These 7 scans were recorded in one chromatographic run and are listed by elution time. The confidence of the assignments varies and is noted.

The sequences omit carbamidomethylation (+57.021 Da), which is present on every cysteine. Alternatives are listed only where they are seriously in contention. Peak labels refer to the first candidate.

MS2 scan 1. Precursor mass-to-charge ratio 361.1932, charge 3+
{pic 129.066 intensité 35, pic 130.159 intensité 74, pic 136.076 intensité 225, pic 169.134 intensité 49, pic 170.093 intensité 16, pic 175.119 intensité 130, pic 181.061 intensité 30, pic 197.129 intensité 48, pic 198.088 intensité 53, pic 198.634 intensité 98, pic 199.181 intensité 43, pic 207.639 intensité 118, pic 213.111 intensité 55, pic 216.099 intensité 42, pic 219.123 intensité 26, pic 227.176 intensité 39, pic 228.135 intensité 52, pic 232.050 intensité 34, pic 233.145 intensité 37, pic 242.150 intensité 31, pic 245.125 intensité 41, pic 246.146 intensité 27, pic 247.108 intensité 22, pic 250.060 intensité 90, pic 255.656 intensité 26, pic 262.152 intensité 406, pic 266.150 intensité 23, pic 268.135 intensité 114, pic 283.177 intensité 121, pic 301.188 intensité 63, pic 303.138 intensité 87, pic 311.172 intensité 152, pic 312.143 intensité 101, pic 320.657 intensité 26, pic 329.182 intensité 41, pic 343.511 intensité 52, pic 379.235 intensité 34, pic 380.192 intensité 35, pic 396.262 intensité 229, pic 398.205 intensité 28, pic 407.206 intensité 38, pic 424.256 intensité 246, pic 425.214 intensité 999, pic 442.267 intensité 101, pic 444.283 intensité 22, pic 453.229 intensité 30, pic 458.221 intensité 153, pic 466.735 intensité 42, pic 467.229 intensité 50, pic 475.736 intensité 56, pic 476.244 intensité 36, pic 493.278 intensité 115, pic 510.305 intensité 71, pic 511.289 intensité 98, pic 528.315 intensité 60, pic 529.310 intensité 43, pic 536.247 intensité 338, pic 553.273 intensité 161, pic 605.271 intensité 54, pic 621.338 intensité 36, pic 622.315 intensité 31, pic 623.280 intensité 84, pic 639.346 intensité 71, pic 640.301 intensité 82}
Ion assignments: {"y1": 175.119, "y2": 262.152, "y3": 425.214, "y3^2": 213.111, "y4": 553.273, "y5": 640.301, "y5^2": 320.657, "b2": 228.135, "b3": 329.182, "b4": 442.267, "y2-NH3": 245.125, "y3-H2O": 407.206, "y4-NH3": 536.247, "y4-H2O^2": 268.135, "y5-NH3": 623.280, "y5-NH3^2": 312.143, "y8-H2O^2": 475.736, "b3-H2O": 311.172, "b4-H2O": 424.256, "b5-H2O": 511.289, "b6-H2O": 639.346, "a3": 301.188, "internal NT-H2O": 198.088, "internal NT": 216.099, "Y immonium": 136.076}
Peptide call: LNTLSQYSR
Confidence: confident
Elemental formula: C46H76N14O16; Share of listed intensity explained: 63%

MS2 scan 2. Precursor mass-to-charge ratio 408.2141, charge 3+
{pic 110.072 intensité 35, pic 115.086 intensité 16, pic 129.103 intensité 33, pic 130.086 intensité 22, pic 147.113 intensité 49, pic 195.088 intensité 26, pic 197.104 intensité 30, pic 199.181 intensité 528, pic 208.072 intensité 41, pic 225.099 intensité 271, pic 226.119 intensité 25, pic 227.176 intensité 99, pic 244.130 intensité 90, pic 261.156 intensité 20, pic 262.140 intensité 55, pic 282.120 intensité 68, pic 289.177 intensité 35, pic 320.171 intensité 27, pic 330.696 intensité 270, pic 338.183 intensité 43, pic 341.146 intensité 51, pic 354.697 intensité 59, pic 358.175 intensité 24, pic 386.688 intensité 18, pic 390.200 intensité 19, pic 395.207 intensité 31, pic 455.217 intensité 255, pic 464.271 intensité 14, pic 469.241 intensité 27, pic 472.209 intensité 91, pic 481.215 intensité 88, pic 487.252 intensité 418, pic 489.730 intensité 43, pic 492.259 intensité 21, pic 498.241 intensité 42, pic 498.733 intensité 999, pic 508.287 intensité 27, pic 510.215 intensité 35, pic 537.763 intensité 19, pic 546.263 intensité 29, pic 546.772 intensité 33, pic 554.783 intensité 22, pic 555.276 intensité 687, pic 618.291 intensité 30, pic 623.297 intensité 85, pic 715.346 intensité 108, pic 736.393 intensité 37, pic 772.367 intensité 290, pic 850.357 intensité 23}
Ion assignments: {"y1": 147.113, "y2": 262.140, "y3": 390.200, "y4": 487.252, "y4^2": 244.130, "y5": 618.291, "y6": 715.346, "y6^2": 358.175, "y7": 772.367, "y7^2": 386.688, "y8^2": 455.217, "y9^2": 498.733, "y10^2": 555.276, "b2": 227.176, "b5": 508.287, "y1-H2O": 129.103, "y1-NH3": 130.086, "y4-H2O": 469.241, "y9-H2O^2": 489.730, "a2": 199.181, "internal HG": 195.088, "internal SH-CO": 197.104, "internal SH": 225.099, "internal PQ": 226.119, "internal SHG": 282.120, "internal ISH-H2O": 320.171, "internal ISH": 338.183, "internal PQN(deam)": 341.146, "internal ISHG": 395.207, "H immonium": 110.072}
Peptide call: LISHGPMPQN(deam)K
Confidence: leaning
Next best: LISHGPMPQ(deam)NK (doubtful)

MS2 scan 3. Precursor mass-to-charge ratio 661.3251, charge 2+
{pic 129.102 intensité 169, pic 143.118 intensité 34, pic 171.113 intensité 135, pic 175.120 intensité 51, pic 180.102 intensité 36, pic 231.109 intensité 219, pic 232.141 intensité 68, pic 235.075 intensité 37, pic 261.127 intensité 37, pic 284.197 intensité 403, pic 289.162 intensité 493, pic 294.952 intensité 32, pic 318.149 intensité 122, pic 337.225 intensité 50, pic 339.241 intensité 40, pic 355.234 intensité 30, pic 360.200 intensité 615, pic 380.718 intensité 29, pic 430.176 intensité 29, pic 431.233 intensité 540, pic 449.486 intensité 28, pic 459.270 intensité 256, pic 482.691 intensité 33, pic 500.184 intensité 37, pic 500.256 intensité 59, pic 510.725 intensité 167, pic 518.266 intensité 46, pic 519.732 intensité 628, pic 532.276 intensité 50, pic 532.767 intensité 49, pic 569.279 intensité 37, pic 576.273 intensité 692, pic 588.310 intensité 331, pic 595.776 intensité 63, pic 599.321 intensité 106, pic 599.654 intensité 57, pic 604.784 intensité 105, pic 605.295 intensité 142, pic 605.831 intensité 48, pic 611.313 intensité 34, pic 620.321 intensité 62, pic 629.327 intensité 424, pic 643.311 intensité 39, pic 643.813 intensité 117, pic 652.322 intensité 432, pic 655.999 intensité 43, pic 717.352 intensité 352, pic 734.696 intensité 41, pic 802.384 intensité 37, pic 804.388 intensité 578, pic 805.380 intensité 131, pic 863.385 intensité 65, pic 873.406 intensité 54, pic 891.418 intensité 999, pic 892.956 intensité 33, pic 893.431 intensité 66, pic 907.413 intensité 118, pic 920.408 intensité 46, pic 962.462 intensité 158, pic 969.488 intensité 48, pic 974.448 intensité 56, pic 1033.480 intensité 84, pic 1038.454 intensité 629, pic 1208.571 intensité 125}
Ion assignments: {"y1": 175.120, "y2": 232.141, "y3": 289.162, "y4": 360.200, "y5": 459.270, "y6": 588.310, "y7": 717.352, "y8": 804.388, "y9": 891.418, "y10": 1038.454, "y10^2": 519.732, "y11^2": 576.273, "y12": 1208.571, "y12^2": 604.784, "b2": 171.113, "b3": 284.197, "b4": 431.233, "b5": 518.266, "b6": 605.295, "b8": 863.385, "b9": 962.462, "b10": 1033.480, "y9-H2O": 873.406, "y10-H2O^2": 510.725, "y12-H2O^2": 595.776, "b5-H2O": 500.256, "b10-CH4SO": 969.488, "a2": 143.118, "prec-CH4SO^2": 629.327, "prec-H2O^2": 652.322, "internal M(ox)S": 235.075, "internal IM(ox)": 261.127, "internal GIM(ox)": 318.149}
Peptide call: LGIM(ox)SSEEVAGGR
Confidence: confident
Elemental formula: C53H92N16O21S; Share of listed intensity explained: 83%

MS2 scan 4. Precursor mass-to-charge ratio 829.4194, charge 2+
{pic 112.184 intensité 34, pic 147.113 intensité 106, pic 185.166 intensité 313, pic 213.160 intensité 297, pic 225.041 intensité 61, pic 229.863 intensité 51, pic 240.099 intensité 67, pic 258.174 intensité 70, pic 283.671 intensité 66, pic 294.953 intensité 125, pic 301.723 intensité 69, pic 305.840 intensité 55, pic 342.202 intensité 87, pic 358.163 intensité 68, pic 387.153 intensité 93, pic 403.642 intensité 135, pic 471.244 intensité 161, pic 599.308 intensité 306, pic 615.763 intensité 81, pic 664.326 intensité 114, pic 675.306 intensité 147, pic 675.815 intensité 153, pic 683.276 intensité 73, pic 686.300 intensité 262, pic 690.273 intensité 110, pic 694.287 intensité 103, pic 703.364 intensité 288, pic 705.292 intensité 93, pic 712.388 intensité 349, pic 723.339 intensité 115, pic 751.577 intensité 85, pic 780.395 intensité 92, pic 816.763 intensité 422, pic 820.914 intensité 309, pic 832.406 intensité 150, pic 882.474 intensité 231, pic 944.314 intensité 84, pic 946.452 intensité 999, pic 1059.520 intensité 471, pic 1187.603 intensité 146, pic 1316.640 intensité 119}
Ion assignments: {"y1": 147.113, "y6": 703.364, "y7": 832.406, "y8": 946.452, "y9": 1059.520, "y10": 1187.603, "y11": 1316.640, "y12^2": 723.339, "b2": 213.160, "b3": 342.202, "b4": 471.244, "b5": 599.308, "b6": 712.388, "a2": 185.166, "prec-NH3^2": 820.914, "internal EEQ": 387.153}
Peptide call: VLEEQINEGEQ(deam)QLK
Confidence: tentative
Next best: VLEEQINEGEQQ(deam)LK (tentative)

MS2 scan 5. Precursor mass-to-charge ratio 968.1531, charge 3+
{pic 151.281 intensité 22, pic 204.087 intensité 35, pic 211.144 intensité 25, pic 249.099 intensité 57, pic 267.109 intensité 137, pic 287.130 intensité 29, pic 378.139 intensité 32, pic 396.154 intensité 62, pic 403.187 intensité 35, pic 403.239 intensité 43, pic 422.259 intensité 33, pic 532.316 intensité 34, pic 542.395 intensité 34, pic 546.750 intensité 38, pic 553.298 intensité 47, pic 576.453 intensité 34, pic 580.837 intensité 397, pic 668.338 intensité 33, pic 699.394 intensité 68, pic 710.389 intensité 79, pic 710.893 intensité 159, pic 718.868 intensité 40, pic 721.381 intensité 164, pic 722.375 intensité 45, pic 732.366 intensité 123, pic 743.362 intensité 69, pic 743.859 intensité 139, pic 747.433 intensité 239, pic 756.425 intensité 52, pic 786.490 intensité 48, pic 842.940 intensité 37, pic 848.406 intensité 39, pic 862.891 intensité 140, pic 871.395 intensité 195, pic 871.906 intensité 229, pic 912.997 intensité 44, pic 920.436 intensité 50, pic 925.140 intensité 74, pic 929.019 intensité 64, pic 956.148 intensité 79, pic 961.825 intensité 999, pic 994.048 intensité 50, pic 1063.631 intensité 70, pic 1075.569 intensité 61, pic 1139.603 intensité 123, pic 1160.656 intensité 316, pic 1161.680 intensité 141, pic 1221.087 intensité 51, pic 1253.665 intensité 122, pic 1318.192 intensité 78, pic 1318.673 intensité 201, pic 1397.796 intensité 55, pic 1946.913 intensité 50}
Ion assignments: {"y7": 756.425, "y10": 1063.631, "y10^2": 532.316, "y11": 1160.656, "y11^2": 580.837, "y14^2": 747.433, "y17^2": 929.019, "y22^2": 1253.665, "y23^2": 1318.192, "b2": 267.109, "b3": 396.154, "b4^2": 249.099, "b14^2": 871.395, "b3-H2O": 378.139, "b14-NH3^2": 862.891, "b21-NH3^2": 1221.087, "prec-H2O^3": 961.825, "internal LP": 211.144}
Peptide call: EHETQQYEYSLPVHPPPLPSQPSLK selected as M+1
Confidence: fairly confident
Elemental formula: C132H197N33O41; Share of listed intensity explained: 55%

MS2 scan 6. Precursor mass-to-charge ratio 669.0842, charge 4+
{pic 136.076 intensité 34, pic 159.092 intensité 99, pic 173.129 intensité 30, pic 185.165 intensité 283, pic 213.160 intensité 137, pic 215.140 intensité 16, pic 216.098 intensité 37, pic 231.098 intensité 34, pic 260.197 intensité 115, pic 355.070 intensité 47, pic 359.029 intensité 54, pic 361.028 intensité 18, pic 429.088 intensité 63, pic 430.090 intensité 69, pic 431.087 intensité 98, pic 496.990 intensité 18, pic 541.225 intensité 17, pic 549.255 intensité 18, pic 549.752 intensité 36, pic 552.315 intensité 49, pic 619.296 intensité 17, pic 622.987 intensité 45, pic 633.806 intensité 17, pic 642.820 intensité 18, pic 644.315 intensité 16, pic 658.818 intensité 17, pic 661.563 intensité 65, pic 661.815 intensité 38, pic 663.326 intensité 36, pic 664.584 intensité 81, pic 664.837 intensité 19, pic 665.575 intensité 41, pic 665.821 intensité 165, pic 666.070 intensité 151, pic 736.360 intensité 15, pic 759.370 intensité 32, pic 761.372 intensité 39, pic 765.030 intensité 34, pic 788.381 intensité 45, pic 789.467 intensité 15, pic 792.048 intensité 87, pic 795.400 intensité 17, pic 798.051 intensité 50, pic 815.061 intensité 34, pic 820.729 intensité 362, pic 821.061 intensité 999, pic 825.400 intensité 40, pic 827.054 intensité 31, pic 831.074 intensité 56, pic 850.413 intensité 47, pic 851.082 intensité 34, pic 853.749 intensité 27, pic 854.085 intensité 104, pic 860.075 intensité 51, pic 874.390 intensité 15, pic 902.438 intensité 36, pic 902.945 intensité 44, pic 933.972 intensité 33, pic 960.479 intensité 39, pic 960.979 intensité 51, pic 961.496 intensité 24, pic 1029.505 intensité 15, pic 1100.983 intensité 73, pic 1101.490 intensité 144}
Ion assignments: {"y2": 260.197, "y18^2": 960.479, "y23^3": 820.729, "y24^3": 853.749, "b2": 213.160, "y14-H2O^2": 795.400, "y17-H2O^2": 902.945, "a2": 185.165, "prec-NH3^4": 664.584, "internal GSA": 216.098, "Y immonium": 136.076, "prec-NH3^4 isotope": 664.837, "y23^3 isotope": 821.061, "y24^3 isotope": 854.085, "y18^2 isotope": 960.979}
Peptide call: LVSGMQHPGSAGGVYETTQHFIDIK selected as M+1
Confidence: tentative
Next best: LVSGMQHPGSAGGVYETTQ(deam)HFIDIK (doubtful)

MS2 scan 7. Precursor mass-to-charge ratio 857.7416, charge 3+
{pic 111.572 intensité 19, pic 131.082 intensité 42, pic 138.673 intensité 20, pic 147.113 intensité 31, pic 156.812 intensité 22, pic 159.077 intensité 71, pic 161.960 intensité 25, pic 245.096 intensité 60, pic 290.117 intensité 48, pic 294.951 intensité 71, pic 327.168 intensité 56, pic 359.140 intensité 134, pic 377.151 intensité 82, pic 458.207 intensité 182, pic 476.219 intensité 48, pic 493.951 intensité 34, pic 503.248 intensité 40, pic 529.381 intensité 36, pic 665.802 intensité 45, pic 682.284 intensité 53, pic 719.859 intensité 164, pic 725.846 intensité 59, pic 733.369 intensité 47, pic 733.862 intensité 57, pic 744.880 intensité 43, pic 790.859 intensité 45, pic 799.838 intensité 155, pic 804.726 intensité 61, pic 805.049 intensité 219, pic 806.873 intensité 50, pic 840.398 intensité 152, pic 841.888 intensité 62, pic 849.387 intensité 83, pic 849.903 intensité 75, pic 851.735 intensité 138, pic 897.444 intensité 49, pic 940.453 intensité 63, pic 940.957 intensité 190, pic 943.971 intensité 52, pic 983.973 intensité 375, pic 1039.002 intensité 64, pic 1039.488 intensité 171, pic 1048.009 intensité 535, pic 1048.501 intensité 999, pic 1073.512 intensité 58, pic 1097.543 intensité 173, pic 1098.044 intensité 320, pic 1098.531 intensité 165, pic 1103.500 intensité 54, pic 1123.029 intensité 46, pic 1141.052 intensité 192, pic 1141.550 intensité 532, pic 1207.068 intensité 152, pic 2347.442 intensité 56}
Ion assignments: {"y13^2": 790.859, "y14^2": 840.398, "y16^2": 940.453, "y17^2": 983.973, "y18^2": 1048.009, "y19^2": 1097.543, "y20^2": 1141.052, "b2": 159.077, "b3": 290.117, "b4": 377.151, "b5": 476.219, "y18-H2O^2": 1039.002, "y18-NH3^2": 1039.488, "b4-H2O": 359.140, "b5-H2O": 458.207, "a2": 131.082, "prec-NH3^3": 851.735, "y16^2 isotope": 940.957, "y19^2 isotope": 1098.044, "y20^2 isotope": 1141.550}
Peptide call: SAMSVQSSLVMHPIYAYGSEEQR selected as M+1
Confidence: fairly confident
Elemental formula: C110H172N30O37S2; Share of listed intensity explained: 52%

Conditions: Sample: Homo sapiens. The digestion used trypsin. Fragmentation by HCD.